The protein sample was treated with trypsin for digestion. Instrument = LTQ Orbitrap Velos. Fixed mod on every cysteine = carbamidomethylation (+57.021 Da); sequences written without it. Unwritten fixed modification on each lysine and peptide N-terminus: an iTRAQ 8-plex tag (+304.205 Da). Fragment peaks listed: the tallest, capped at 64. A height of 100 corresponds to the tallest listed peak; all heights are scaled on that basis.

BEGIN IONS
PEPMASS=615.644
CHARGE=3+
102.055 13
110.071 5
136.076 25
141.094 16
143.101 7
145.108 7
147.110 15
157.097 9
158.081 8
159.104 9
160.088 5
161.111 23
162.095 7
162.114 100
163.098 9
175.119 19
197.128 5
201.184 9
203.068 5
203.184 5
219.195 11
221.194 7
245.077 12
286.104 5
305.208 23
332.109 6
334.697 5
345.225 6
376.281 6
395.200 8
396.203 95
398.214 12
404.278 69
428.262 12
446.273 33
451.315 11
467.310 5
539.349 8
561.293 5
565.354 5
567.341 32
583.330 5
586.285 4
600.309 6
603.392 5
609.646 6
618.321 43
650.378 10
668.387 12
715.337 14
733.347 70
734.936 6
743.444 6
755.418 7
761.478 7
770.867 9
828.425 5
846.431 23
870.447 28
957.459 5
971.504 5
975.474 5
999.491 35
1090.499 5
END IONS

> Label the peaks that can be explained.
175.119 = y1, 345.225 = y3, 446.273 = y4, 561.293 = y5, 618.321 = y6, 733.347 = y7, 846.431 = y8, 975.474 = y9, 1090.499 = y10, 404.278 = b1, 567.341 = b2, 668.387 = b3, 755.418 = b4, 870.447 = b5, 999.491 = b6, 428.262 = y4-H2O, 600.309 = y6-H2O, 715.337 = y7-H2O, 828.425 = y8-H2O, 957.459 = y9-H2O, 650.378 = b3-H2O, 376.281 = a1, 539.349 = a2, 609.646 = parent-H2O³⁺, 203.068 = internal-SD, 245.077 = internal-DE, 332.109 = internal-SDE, 102.055 = Imm-E, 136.076 = Imm-Y

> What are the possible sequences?
VYTSDELDGDTGLR
Estimated probability: 99%
Close rivals: none found

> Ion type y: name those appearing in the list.
y1, y3, y4, y5, y6, y7, y8, y9 and y10.

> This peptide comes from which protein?
Peptidase M24 domain-containing protein (PTTT1_LOCUS12734, A0A8J9SS57), residues 62 to 75.